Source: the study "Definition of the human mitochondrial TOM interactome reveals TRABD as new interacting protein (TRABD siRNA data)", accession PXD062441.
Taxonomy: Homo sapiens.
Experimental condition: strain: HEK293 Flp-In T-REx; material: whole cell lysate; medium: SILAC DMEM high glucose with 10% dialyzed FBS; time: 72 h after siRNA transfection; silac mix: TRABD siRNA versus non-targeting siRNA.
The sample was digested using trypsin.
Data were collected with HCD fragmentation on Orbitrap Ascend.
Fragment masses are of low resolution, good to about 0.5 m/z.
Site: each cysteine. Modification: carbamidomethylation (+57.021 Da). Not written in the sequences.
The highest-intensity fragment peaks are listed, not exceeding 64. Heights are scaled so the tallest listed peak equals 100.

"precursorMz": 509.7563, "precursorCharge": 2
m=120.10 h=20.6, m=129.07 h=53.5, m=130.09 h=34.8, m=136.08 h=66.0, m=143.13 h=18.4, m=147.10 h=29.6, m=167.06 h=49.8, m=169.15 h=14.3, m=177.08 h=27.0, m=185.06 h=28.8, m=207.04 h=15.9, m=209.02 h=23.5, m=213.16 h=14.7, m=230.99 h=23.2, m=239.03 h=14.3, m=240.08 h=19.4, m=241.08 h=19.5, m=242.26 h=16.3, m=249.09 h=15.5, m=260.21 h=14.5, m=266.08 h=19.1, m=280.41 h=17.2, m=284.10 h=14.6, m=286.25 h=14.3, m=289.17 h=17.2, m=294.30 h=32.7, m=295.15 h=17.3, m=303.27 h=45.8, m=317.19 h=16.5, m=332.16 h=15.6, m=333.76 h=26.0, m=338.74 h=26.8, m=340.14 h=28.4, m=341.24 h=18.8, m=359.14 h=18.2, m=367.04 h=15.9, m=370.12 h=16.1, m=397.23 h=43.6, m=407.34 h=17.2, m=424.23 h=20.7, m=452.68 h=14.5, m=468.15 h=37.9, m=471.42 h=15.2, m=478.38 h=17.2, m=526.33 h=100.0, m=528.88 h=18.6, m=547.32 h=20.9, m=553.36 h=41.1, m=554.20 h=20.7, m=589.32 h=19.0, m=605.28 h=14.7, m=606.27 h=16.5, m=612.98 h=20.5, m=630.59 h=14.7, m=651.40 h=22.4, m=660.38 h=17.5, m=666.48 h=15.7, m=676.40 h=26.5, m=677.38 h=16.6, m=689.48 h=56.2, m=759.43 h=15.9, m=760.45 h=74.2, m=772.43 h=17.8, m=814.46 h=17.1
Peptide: EEAYELVR(+10.01)
Estimated confidence: 0.99
Chemical formula: C38[13C]6H69N7[15N]4O16 | Calculated mass: 1017.5006 Da | Precursor error: -2.5 ppm | Intensity explained: 30% | Bonds covered: 6 of 7 | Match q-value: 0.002 | Protein's organism: Homo sapiens | Measured neutral mass: 1017.498 Da
Peak labels: 136.08 immonium Y | 167.06 y1-H2O | 185.06 y1 | 230.99 a2 | 241.08 b2-H2O | 284.10 y2 | 397.23 y3 | 526.33 y4 | 689.48 y5 | 760.45 y6